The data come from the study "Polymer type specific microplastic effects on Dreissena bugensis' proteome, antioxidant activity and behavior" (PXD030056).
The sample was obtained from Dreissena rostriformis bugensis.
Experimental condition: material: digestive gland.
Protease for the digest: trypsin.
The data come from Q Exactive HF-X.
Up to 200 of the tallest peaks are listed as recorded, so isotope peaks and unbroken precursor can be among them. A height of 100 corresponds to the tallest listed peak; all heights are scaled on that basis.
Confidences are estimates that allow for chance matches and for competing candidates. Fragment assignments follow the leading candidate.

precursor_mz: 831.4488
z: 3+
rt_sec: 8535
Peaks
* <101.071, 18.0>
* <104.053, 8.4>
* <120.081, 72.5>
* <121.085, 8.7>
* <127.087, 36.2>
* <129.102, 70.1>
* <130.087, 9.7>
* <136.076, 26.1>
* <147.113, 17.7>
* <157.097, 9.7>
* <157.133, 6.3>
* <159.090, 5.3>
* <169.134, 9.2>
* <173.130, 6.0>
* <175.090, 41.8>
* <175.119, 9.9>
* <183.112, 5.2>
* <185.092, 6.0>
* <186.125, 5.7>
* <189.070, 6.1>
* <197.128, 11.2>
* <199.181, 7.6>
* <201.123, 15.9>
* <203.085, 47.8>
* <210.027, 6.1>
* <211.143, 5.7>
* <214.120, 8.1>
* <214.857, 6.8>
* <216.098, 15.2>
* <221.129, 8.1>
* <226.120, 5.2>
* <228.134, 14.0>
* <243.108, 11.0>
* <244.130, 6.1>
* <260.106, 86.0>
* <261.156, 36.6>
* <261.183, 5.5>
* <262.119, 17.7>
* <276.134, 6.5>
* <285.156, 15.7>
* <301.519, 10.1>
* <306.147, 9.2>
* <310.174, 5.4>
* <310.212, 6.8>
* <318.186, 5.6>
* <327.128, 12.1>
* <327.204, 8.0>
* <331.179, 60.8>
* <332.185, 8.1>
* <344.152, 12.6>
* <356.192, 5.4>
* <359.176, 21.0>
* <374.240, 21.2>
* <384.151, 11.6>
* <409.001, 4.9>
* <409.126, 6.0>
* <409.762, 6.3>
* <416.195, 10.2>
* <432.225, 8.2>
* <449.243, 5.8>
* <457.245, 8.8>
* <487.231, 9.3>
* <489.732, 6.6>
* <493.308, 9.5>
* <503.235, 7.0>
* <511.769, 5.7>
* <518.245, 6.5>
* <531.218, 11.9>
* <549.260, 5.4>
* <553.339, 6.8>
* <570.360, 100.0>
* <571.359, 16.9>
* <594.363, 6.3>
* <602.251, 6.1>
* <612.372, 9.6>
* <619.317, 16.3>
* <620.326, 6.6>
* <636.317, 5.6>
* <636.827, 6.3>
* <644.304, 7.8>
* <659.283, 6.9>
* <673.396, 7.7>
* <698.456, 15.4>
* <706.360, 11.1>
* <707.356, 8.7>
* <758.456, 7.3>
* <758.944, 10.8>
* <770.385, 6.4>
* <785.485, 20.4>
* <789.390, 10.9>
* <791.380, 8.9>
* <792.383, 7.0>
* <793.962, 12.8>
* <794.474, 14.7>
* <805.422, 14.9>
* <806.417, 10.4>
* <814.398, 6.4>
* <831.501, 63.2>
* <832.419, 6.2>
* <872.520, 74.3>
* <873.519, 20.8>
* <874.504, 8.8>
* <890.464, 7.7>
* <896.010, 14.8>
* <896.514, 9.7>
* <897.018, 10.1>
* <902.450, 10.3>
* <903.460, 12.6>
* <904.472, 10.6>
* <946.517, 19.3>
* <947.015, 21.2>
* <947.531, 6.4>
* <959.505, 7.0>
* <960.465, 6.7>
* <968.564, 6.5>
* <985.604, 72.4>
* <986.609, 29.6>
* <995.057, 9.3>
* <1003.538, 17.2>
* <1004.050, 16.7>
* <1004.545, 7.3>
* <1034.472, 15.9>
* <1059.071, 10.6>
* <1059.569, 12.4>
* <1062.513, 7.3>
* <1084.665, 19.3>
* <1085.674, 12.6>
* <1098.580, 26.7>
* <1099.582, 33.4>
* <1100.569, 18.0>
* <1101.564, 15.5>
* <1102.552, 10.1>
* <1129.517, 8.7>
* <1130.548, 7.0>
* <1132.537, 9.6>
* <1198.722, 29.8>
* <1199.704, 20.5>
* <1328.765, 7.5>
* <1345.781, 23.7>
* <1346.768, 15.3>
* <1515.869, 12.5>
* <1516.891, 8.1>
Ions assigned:
101.071 immonium Q
104.053 immonium M
120.081 immonium F
121.085 immonium F isotope
129.102 y(1)-H2O
130.087 y(1)-NH3
147.113 y(1)
157.097 int GV
169.134 int PV-CO
173.130 int LS-CO
175.090 a(2)
183.112 int LS-H2O
186.125 int NV-CO
189.070 int MG
197.128 int PV
201.123 int LS
203.085 b(2)
214.120 int NV
216.098 int NT
228.134 int VQ
243.108 int QN
244.130 y(2)-NH3
260.106 b(3)
261.156 y(2)
262.119 int FN
276.134 int GFA
285.156 int GVQ
306.147 int TGF
310.212 int PVL
327.204 int NVL
331.179 a(4)
332.185 a(4) isotope
359.176 b(4)
374.240 y(3)
416.195 int MGVQ
432.225 int GLFN
487.231 b(5)
493.308 y(9)++
553.339 y(5)-NH3
570.360 y(5)
571.359 y(5) isotope
673.396 y(12)++
698.456 y(6)
758.456 y(14)++
785.485 y(7)
793.962 y(15)++
872.520 y(8)
873.519 y(8) isotope
896.010 y(17)++
896.514 y(17)++ isotope
897.018 y(17)++ 2nd isotope
968.564 y(9)-NH3
985.604 y(9)
986.609 y(9) isotope
1034.472 b(11)
1059.071 y(20)-NH3++
1059.569 y(20)-NH3++ isotope
1084.665 y(10)
1085.674 y(10) isotope
1198.722 y(11)
1328.765 y(12)-NH3
1345.781 y(12)
1515.869 y(14)
Rank 1: AMGVQNTGFAGLFNVLSSKPVLNK
Estimated confidence: 99%
Molecular formula: C112H182N30O32S; Calculated monoisotopic mass: 2491.3257 Da; Error: -0.5 ppm; Bonds covered: 19 of 23; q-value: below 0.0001; Precursor neutral mass: 2491.325 Da